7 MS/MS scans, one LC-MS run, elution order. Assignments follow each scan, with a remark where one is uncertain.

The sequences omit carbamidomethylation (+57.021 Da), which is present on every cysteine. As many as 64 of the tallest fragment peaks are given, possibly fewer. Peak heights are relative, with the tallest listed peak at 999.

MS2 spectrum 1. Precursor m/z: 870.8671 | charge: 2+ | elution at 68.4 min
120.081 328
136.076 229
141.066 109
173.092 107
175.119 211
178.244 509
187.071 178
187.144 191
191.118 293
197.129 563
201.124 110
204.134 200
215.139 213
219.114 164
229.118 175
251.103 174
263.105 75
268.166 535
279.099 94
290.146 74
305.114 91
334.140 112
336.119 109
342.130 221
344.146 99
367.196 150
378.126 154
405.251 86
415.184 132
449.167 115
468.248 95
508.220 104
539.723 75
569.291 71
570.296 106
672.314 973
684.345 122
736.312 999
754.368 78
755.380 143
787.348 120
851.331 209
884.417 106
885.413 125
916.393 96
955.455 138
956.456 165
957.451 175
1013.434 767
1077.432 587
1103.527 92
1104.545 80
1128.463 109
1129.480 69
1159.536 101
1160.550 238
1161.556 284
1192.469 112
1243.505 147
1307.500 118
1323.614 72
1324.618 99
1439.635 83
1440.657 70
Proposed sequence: LTAFDDPEDPMAM[+15.9949]DR via the M+1 peak
Probability correct: 95%
Other candidates: LTAFDDPEDPM[+15.9949]AMDR via the M+1 peak (prob. 5%)
Same sequence; the site is what is uncertain.
PTMs: oxidation on M13
Backbone bonds with an ion: 9 of 14
Order not fixed by the main ion series: L1-T2, A3-F4, P7-E8, P10-M11, A12-M13
Peak labels for the first candidate:
175.119,y1
290.146,y2
508.220,y4
736.312,y6
851.331,y7
1077.432,y9
1192.469,y10
1307.500,y11
215.139,b2
672.314,y6-64
1013.434,y9-64
1128.463,y10-64
197.129,b2-18
268.166,b3-18
187.144,a2
334.140,internal-AFD
342.130,internal-DPE
378.126,internal-FDD
449.167,internal-AFDD
120.081,F immonium

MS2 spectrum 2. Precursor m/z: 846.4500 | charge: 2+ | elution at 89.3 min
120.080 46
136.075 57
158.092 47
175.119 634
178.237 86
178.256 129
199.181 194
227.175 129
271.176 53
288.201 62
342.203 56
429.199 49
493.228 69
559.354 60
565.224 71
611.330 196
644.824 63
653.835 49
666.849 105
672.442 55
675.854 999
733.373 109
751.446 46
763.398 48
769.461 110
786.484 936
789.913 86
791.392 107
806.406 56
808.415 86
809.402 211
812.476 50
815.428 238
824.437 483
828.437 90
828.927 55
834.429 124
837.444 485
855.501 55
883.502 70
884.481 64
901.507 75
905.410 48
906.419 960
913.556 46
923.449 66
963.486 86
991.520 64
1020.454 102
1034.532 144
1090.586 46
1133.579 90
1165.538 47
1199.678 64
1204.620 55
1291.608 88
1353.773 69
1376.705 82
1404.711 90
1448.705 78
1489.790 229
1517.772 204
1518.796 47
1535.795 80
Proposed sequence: no peptide assigned

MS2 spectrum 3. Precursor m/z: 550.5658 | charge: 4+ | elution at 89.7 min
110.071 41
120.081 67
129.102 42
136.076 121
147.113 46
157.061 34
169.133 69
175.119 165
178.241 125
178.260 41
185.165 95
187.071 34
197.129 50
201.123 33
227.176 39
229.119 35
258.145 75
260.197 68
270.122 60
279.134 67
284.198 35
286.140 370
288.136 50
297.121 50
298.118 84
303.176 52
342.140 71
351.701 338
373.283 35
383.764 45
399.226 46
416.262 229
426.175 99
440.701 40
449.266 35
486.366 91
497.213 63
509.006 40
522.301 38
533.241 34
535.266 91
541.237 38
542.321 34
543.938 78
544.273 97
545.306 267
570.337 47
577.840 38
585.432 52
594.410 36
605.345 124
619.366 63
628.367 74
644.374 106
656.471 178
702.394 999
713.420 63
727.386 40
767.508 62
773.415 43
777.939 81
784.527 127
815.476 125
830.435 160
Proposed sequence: KRPVILSTGMATLGEVEGALR via the M+1 peak
Probability correct: 99%
Other candidates: n/a
PTMs: none
Backbone bonds with an ion: 10 of 20
Order not fixed by the main ion series: K1-I5, L6-M10, G18-L20
Peak labels:
175.119,y1
416.262,y4
545.306,y5
644.374,y6
773.415,y7
830.435,y8
594.410,b5
542.321,b10^2+
577.840,b11^2+
628.367,b12^2+
713.420,b14^2+
777.939,b15^2+
619.366,b12-18^2+
286.140,internal-GEV
399.226,internal-LGEV

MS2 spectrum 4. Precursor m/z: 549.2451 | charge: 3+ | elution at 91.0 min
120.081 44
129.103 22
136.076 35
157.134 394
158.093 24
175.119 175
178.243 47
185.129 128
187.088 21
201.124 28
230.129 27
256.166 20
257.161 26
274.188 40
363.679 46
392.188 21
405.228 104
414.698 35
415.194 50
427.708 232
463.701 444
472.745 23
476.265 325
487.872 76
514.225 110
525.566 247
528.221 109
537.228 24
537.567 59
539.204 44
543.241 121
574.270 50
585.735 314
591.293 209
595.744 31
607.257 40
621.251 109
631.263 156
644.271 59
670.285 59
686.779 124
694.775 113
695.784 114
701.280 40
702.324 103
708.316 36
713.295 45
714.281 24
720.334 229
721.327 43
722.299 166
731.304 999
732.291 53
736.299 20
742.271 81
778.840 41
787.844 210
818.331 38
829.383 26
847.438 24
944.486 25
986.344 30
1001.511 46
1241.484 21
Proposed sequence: ALAEALFGDEDAMVR and a calcium ion in place of two protons (+37.947 Da), position not fixed by the fragments
Probability correct: 90%
Other candidates: n/a
Peak labels:
175.119,y1
274.188,y2
405.228,y3
476.265,y4
591.293,y5
720.334,y6
539.204,y9^2+
595.744,y10^2+
631.263,y11^2+
695.784,y12^2+
731.304,y13^2+
487.872,y13^3+
787.844,y14^2+
525.566,y14^3+
185.129,b2
256.166,b3
158.093,y1-17
257.161,y2-17
574.270,y5-17
702.324,y6-18
686.779,y12-18^2+
722.299,y13-18^2+
778.840,y14-18^2+
157.134,a2
543.241,parent-18^3+
120.081,F immonium

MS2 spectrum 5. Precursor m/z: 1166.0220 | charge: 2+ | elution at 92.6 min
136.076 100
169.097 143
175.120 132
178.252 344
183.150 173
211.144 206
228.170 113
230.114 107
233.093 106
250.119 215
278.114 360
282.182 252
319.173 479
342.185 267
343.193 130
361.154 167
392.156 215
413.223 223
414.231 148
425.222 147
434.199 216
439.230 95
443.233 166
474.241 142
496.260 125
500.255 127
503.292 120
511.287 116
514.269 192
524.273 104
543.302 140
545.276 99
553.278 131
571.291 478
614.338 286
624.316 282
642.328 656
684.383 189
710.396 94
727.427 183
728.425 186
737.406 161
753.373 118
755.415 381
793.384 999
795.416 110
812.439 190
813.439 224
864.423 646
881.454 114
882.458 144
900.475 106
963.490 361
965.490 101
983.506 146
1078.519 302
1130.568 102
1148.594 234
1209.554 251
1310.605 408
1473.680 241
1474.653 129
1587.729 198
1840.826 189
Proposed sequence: NYNVN[-17.0265]GVNYTMDVAPYVDSGR
Probability correct: 65%
Other candidates: NYNVNGVN[-17.0265]YTMDVAPYVDSGR (prob. 5%); none of these (prob. 30%)
Same sequence; the site is what is uncertain.
Peak labels for the first candidate:
175.120,y1
319.173,y3
434.199,y4
793.384,y7
864.423,y8
963.490,y9
1078.519,y10
1209.554,y11
1310.605,y12
1473.680,y13
1840.826,y17
278.114,b2
392.156,b3
250.119,a2
136.076,Y immonium

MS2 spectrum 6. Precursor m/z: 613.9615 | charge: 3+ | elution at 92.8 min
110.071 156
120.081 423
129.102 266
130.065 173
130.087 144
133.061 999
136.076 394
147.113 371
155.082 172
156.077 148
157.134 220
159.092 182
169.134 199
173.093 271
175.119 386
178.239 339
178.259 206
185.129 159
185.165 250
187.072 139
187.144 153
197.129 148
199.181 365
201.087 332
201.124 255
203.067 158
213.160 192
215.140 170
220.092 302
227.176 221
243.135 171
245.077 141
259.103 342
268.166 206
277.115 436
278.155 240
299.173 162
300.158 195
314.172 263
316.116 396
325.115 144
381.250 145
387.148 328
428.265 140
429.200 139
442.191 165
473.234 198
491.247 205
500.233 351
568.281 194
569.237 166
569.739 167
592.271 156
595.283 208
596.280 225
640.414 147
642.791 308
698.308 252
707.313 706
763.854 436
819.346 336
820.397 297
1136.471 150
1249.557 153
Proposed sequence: EALIEAAAEGDDELLMK + a sodium ion in place of a proton (+21.982 Da) (site open)
Probability correct: 40%
Other candidates: none of these (prob. 60%)
Peak labels:
147.113,y1
278.155,y2
642.791,y12^2+
707.313,y13^2+
763.854,y14^2+
820.397,y15^2+
201.087,b2
314.172,b3
129.102,y1-18
130.087,y1-17
698.308,y13-18^2+
173.093,a2

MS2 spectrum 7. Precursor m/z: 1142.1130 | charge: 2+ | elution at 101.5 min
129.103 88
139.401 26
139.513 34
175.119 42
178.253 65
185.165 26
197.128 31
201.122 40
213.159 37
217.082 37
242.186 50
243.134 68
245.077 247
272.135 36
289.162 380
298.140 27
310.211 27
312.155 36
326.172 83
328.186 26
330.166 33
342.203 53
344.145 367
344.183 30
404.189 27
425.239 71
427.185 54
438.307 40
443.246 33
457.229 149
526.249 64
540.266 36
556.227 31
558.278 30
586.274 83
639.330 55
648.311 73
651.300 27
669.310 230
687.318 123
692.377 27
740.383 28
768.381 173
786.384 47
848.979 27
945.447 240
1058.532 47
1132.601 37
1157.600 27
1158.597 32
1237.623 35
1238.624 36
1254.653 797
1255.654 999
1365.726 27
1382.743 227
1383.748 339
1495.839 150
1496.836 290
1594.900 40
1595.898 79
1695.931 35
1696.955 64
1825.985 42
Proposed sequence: DEVLETVIKPVIPAEMLDNR via the M+2 peak
Probability correct: 99%
Other candidates: n/a
PTMs: none
Backbone bonds with an ion: 15 of 19
Order not fixed by the main ion series: D1-E2, P13-E15, M16-L17
Peak labels:
175.119,y1
289.162,y2
404.189,y3
648.311,y5
945.447,y8
1058.532,y9
1157.600,y10
1254.653,y11
1382.743,y12
1495.839,y13
1594.900,y14
1695.931,y15
245.077,b2
344.145,b3
457.229,b4
586.274,b5
687.318,b6
786.384,b7
272.135,y2-17
1237.623,y11-17
1365.726,y12-17
669.310,b6-18
768.381,b7-18
217.082,a2
558.278,a5
1132.601,parent-17^2+
185.165,internal-VL-28
197.128,internal-PV
201.122,internal-TV
213.159,internal-VL
242.186,internal-IK
243.134,internal-LE
298.140,internal-PAE
310.211,internal-PVI
312.155,internal-ETV-18
326.172,internal-LET-18
330.166,internal-ETV
342.203,internal-EVL
344.183,internal-LET
438.307,internal-VIKP
1158.597,y10 13C
1238.624,y11-17 13C
1255.654,y11 13C
1383.748,y12 13C
1496.836,y13 13C
1595.898,y14 13C

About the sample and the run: Source species: Moorella thermoacetica ATCC 39073. Conditions of this sample: strain: ATCC 39073. Cleavage enzyme: trypsin. These are HCD spectra acquired on Orbitrap Fusion Lumos.